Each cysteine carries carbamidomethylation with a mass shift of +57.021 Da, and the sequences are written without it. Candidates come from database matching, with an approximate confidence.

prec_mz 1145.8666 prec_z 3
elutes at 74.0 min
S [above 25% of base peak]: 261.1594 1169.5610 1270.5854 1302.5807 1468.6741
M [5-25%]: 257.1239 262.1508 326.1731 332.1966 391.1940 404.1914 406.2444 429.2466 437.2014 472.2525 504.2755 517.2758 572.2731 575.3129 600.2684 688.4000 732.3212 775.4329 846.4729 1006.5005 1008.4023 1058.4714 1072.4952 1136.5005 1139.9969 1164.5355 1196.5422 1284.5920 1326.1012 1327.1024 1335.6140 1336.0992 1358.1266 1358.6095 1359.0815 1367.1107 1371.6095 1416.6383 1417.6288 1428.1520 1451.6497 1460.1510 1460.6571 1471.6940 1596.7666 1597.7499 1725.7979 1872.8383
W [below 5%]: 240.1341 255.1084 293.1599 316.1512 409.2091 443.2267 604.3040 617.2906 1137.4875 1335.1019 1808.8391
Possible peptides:
#1 LFAGQSVEPDLYQDM[Oxidation]EKPSDYCASLALESR (confidence 99%)
Mods: oxidation on M15
Chemical formula: C148H227N37O53S2
Theoretical neutral mass: 3434.5646 Da
Error: +3.9 ppm
Intensity explained: 79%
Bonds covered: 24 of 29
Protein match: VWFD domain-containing protein (DPMN_105036, A0A9D4H8U5)
Precursor neutral mass: 3434.578 Da
Stretches of unproven order: L1-F2, G4-Q5, P9-D10, Q13-D14, S29-R30
Fragment ions: {"257.1239": "internal AGQ", "261.1594": "b2", "262.1508": "y2", "316.1512": "internal SVE", "326.1731": "internal VEP", "332.1966": "b3", "391.1940": "y3", "404.1914": "internal FAGQ", "504.2755": "y4", "517.2758": "b5", "575.3129": "y5", "604.3040": "b6", "617.2906": "internal PDLYQ", "688.4000": "y6", "732.3212": "internal PDLYQD", "775.4329": "y7", "846.4729": "y8", "1006.5005": "y9", "1058.4714": "y18^2+", "1139.9969": "y19^2+", "1164.5355": "y20-64^2+", "1169.5610": "y10", "1196.5422": "y20^2+", "1270.5854": "y22-64^2+", "1284.5920": "y11", "1302.5807": "y22^2+", "1335.1019": "y23-64^2+", "1335.6140": "y23-64^2+ isotope", "1358.6095": "y23-17^2+", "1367.1107": "y23^2+", "1371.6095": "y12", "1416.6383": "y24^2+", "1428.1520": "y25-64^2+", "1451.6497": "y13-17", "1460.1510": "y25^2+", "1460.6571": "y25^2+ isotope", "1468.6741": "y13", "1596.7666": "y14", "1725.7979": "y15", "1808.8391": "y16-64", "1872.8383": "y16"}

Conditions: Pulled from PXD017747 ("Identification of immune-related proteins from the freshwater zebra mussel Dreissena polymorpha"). In terms of species, the sample is from Dreissena polymorpha. Proteins were proteolysed with trypsin. Data acquired on Q Exactive HF.